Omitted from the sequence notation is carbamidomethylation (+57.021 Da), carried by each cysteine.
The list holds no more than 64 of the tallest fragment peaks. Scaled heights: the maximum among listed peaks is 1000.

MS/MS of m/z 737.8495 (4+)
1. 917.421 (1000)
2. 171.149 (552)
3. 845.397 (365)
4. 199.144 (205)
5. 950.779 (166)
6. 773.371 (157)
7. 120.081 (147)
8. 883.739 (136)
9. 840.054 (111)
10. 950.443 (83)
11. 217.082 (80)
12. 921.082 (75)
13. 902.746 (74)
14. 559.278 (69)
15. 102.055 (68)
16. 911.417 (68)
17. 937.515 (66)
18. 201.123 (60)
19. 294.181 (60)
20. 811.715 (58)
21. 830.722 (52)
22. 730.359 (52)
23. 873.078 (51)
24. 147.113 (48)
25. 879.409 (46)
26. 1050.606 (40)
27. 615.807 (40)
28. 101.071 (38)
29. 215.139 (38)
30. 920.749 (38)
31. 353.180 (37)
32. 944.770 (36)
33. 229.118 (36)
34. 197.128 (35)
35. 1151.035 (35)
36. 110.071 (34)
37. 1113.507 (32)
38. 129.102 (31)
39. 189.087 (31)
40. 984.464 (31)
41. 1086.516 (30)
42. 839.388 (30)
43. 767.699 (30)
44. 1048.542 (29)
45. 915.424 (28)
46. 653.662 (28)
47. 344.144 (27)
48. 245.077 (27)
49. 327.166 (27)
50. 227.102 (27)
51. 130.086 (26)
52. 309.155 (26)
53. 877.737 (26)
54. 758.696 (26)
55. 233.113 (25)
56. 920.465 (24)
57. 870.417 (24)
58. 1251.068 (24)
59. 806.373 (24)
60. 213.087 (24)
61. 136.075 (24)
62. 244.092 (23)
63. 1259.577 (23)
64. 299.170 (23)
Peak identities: y2 at 233.11, y10++ at 615.81, y16+++ at 653.66, y18+++ at 730.36, y19+++ at 773.37, y20+++ at 811.72, y21+++ at 845.40, y22+++ at 883.74, y23+++ at 917.42, y24+++ at 950.44, b2 at 199.14, y3-H2O at 344.14, y14-NH3++ at 879.41, y18-NH3++ at 1086.52, y19-NH3++ at 1151.04, a2 at 171.15, int. TD-CO at 189.09, int. VT at 201.12, int. TD at 217.08, int. EV at 229.12, int. EN at 244.09, int. DE at 245.08, imm. Q at 101.07, imm. E at 102.06, y24+++ 13C at 950.78
Candidates, best first:
#1 VVTDTDETELARQMERLERENAEVD | 90%
Mods: none
Formula: C119H198N36O49S
Calculated mass: 2947.3829 Da
Precursor mass error: -4.7 ppm
Matched intensity: 67%
Organism: Homo sapiens
Order not shown by the fragments: T8-E9, L10-E15, R16-E23, V24-D25

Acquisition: Derived from Homo sapiens. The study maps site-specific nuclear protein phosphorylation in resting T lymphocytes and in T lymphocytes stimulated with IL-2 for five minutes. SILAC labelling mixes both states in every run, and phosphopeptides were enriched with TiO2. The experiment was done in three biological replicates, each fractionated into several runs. The sample: material: T lymphocyte nuclei; extract: TiO2 phosphopeptide enrichment; silac mix: resting vs IL-2 stimulated 5 min. The fragmentation method was HCD.